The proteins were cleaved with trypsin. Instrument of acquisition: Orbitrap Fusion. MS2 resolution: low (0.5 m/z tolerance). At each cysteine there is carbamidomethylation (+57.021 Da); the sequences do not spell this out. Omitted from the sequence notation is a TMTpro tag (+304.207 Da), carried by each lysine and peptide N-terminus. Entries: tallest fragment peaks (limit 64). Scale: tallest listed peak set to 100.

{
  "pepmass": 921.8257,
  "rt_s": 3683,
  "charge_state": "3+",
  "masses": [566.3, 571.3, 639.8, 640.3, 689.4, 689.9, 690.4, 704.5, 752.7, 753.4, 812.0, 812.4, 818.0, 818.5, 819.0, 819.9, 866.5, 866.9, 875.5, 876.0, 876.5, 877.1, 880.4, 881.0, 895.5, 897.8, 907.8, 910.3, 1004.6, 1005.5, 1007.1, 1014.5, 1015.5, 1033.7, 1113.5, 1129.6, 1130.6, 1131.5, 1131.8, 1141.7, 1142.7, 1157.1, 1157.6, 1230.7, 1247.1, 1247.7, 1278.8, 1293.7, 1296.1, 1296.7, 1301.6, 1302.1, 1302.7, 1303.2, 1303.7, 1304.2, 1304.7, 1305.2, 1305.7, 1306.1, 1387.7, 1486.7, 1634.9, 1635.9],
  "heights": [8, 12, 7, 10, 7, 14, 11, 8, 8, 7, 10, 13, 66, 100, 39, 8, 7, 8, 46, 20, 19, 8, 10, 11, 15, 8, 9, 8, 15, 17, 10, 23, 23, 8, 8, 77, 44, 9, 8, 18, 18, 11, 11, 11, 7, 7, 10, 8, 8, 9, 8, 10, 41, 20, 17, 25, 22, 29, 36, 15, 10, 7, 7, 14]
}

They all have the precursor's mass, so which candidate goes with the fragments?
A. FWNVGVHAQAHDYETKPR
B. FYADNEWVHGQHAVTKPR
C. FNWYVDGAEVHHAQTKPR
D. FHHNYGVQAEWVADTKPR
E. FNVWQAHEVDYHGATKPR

Pick C, FNWYVDGAEVHHAQTKPR. Matched b and y ions per candidate: 3 for A, 3 for B, 17 for C, 3 for D and 4 for E.

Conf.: confident
Matched peaks: {"704.5": "y3", "1004.6": "y6", "1141.7": "y7", "571.3": "y7++", "1278.8": "y8", "639.8": "y8++", "689.9": "y9++", "1634.9": "y12", "818.0": "y12++", "875.5": "y13++", "566.3": "b2", "1014.5": "b5", "1129.6": "b6", "812.4": "b11++", "880.4": "b12++", "1247.1": "b16++", "866.5": "y13-H2O++", "1130.6": "b6 isotope"}